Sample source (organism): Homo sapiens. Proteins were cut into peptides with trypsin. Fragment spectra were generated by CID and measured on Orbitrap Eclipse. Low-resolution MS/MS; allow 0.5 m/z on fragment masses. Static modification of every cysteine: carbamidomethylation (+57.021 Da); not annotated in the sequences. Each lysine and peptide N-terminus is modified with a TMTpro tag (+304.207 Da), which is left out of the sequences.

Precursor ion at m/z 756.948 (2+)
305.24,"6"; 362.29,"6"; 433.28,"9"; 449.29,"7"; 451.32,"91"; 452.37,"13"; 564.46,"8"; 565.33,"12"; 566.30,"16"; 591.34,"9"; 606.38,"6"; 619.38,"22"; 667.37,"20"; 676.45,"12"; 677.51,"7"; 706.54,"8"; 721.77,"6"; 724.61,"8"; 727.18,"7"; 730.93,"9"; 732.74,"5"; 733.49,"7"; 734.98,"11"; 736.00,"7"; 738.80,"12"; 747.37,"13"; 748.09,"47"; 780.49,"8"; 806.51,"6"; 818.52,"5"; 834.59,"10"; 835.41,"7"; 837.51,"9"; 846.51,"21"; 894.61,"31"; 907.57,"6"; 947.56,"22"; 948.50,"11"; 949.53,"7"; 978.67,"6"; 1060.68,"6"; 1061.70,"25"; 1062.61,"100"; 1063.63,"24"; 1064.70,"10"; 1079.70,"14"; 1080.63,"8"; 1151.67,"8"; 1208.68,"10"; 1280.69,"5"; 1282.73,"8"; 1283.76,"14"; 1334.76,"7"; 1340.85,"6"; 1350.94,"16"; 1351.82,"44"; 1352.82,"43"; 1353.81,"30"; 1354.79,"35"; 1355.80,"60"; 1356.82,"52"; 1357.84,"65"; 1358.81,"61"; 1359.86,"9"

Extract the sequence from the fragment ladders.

The precursor at m/z 756.948, charge 2+, has a neutral mass of 1511.881 Da.

From the C-terminus, the y series, with water plus one proton (19.018) as its origin:
y1 451.32: +432.30 = K(+304.21)
y2 566.30: +114.98 = D
y3 667.37: +101.07 = T
y4 780.49: +113.12 = L/I
y5 837.51: +57.02 = G
y6 894.61: +57.10 = G
y(n) 1151.67: +257.06 = perhaps A + W, or C(+57.02) + P, or E + Q, or R + T (order unknown)
From the last y ion up to MH+: 361.22 = G with the terminal +304.21

b series from the N-terminal end, starting value H+ (1.007):
b1 362.29: +361.28 = G with the terminal +304.21
b2 449.29: +87.00 = S
b4 619.38: +170.09 = perhaps A + V, or G + L/I (order unknown)
b5 676.45: +57.07 = G
b6 733.49: +57.04 = G
b7 846.51: +113.02 = L/I
b8 947.56: +101.05 = T
b9 1062.61: +115.05 = D
Delta mass, final b ion to full peptide (MH+ minus water): 432.27 = K(+304.21)

The steps fix GS(170.09 Da)GGLTDK, where a mass stands for residues that they leave open. I and L are not distinguished.

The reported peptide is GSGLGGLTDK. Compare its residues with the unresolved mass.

- GL: calculated 170.106, observed 170.09
The whole peptide comes to 1511.880 Da, against 1511.881 measured.

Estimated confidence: confident
Fragment ions: 451.32 y1 | 566.30 y2 | 667.37 y3 | 780.49 y4 | 837.51 y5 | 894.61 y6 | 1151.67 y9 | 362.29 b1 | 449.29 b2 | 619.38 b4 | 676.45 b5 | 733.49 b6 | 846.51 b7 | 947.56 b8 | 1062.61 b9 | 433.28 y1-H2O | 591.34 a4 | 818.52 a7 | 748.09 precursor-H2O^2 | 452.37 y1 M+1 | 677.51 b5 M+1 | 948.50 b8 M+1 | 1063.63 b9 M+1